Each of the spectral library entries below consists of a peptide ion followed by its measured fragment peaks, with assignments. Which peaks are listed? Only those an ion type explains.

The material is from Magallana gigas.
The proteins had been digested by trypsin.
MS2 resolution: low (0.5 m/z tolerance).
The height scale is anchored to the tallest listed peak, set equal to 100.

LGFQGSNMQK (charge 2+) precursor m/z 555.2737
275.27	4	y2
318.25	11	b3
396.79	8	y7(2+)
418.33	5	a4
446.29	20	b4
447.24	6	b4 iso1
470.40	62	y8(2+)
520.16	16	y4
546.05	48	prec-H2O(2+)
607.30	14	y5
664.34	100	y6
665.31	29	y6 iso1
792.37	28	y7
793.41	13	y7 iso1
818.44	6	b8-NH3
939.47	4	y8
946.35	6	b9-NH3
963.40	6	b9
996.46	12	y9
997.46	6	y9 iso1
Conf.: 99%